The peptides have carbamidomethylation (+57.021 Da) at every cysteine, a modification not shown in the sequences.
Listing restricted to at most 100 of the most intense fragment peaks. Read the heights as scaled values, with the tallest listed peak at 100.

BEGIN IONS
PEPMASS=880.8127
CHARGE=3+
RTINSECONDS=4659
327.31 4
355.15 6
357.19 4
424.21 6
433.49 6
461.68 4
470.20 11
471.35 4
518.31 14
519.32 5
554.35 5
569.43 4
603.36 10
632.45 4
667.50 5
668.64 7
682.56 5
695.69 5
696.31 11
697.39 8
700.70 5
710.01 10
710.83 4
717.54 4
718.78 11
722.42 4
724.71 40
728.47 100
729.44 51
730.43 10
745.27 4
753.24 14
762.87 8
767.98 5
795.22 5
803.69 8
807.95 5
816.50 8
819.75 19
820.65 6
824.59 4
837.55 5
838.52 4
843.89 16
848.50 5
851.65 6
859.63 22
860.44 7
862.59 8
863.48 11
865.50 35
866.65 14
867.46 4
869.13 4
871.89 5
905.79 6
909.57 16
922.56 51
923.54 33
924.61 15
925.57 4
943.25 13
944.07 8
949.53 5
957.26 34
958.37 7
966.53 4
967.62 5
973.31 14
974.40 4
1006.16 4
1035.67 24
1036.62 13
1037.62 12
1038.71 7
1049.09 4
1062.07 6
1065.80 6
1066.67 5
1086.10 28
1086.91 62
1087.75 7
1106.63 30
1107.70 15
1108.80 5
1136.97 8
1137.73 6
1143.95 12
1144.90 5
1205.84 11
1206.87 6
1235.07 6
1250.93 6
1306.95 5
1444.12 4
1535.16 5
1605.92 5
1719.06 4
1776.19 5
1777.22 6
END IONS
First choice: IAGLDPEKVNVNGGAVALGHPIGASGAR - almost certain, 99%
PTMs: none
Chemical formula: C114H190N36O36
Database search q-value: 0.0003
Species: Thermaerobacillus caldiproteolyticus
Observed mass: 2639.416 Da
Residues whose order the peaks leave open: I1-A2, G3-L4, P6-E7, N10-V11, N12-G13, G14-A15, P21-I22, G23-R28
Fragment ions: a4 (327.31), b5 (470.20), b5 isotope (471.35), y6 (518.31), y13++ (603.36), y15++ (667.50), b7 (696.31), y23+++ (724.71), y8 (728.47), y8 isotope (729.44), y17++ (753.24), b16++ (767.98), b17++ (803.69), y26+++ (819.75), b8 (824.59), y9-NH3 (848.50), y19++ (859.63), y9 (865.50), y9 isotope (866.65), y10 (922.56), b20++ (957.26), y21++ (973.31), y11 (1035.67), y11 isotope (1036.62), b22++ (1062.07), y23++ (1086.10), y12 (1106.63), y12 isotope (1107.70), y24++ (1143.95), y13 (1205.84), y13 isotope (1206.87), b17 (1605.92), b18 (1719.06)

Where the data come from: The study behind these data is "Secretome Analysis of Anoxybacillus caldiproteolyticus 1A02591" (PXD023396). Sample: Thermaerobacillus caldiproteolyticus. Sample conditions: strain: 1A02591; material: culture supernatant (secretome); medium: casein medium (0.3% casein, 0.2% yeast extract, artificial seawater, pH 7.5); time: 12 h growth at 55°C; extract: TCA/acetone precipitated proteins, trypsin digest; genome: JAEILW000000000. The peptides come from proteins digested with trypsin. Note that the data were acquired on LTQ Orbitrap Elite with CID fragmentation. Fragment m/z values are accurate only to about 0.5.